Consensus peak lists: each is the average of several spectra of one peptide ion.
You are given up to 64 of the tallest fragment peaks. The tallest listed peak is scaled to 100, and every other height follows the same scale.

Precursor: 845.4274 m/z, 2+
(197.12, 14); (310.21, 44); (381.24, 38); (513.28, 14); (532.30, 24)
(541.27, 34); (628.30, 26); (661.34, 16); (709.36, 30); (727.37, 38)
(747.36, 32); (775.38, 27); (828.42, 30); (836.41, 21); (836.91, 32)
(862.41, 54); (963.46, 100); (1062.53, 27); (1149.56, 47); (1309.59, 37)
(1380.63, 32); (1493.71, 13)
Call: PVIAC(+57.02)SVTSNEGSQLK
Assignment confidence: 0.99
Could also be: n/a
Molecular formula: C70H120N20O26S | Matched intensity: 100% | Bond coverage: 10 of 15 | Order not shown by the fragments: P1-V2, G12-K16
Identified fragments:
532.30,y5
661.34,y6
775.38,y7
862.41,y8
963.46,y9
1062.53,y10
1149.56,y11
1309.59,y12
1380.63,y13
1493.71,y14
747.36,y14²⁺
197.12,b2
310.21,b3
381.24,b4
541.27,b5
628.30,b6
727.37,b7
828.42,b8
709.36,b7-H2O
513.28,a5
836.41,precursor-H2O²⁺
836.91,precursor-NH3²⁺

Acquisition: The material is from Zea mays. Fragmentation = CID.